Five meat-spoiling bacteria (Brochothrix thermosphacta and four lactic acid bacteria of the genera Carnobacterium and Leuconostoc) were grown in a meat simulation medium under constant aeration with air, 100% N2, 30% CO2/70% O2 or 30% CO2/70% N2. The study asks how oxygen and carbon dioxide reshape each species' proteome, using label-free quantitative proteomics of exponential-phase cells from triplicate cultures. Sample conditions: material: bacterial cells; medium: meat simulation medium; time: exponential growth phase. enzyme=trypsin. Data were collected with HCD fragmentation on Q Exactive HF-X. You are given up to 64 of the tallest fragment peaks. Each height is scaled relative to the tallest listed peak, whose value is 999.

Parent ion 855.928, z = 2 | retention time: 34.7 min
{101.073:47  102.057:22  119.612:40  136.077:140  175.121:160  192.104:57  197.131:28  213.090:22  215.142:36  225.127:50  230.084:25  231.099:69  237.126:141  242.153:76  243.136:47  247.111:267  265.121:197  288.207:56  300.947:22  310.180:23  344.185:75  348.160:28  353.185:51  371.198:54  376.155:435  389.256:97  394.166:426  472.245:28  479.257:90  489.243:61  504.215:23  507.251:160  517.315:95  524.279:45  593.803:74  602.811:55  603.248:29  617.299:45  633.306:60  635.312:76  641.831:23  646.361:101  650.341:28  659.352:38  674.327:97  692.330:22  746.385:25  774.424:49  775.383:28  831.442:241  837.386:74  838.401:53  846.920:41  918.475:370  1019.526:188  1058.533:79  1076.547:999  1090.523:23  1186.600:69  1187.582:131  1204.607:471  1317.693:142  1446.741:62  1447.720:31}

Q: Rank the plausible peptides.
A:
* YTELQGTSGQEQTIR: secure

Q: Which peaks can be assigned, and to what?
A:
* 1076.547 = y10
* 1204.607 = y11
* 376.155 = b3-18
* 394.166 = b3
* 918.475 = y8
* 247.111 = b2-18
* 831.442 = y7
* 265.121 = b2
* 1019.526 = y9
* 175.121 = y1
* 507.251 = b4
* 1317.693 = y12
* 237.126 = a2
* 136.077 = immonium Y
* 1187.582 = y11-17
* 646.361 = y5
* 389.256 = y3
* 674.327 = b6-18
* 517.315 = y4
* 479.257 = a4
* 1058.533 = y10-18
* 635.312 = b5
* 242.153 = int LQ
* 344.185 = int TEL
* 593.803 = y11-18(2+)
* 231.099 = int TE
* 1186.600 = y11-18
* 1446.741 = y13
* 489.243 = b4-18
* 288.207 = y2
* 602.811 = y11(2+)
* 371.198 = int ELQ
* 353.185 = int ELQ-18
* 225.127 = int EL-18
* 774.424 = y6
* 101.073 = immonium Q
* 243.136 = int EL
* 617.299 = b5-18
* 846.920 = precursor-18(2+)
* 659.352 = y12(2+)
* 215.142 = int TI
* 650.341 = y12-18(2+)
* 197.131 = int TI-18
* 472.245 = int TELQ
* 692.330 = b6
* 213.090 = int TE-18
* 102.057 = immonium E

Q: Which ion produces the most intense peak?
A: The peak at m/z 1076.547 belongs to y10, i.e. the last 10 residues (GTSGQEQTIR), charge 1+.

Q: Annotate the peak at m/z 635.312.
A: The signal at m/z 635.312 corresponds to b5, namely the first 5 residues (YTELQ), charge 1+.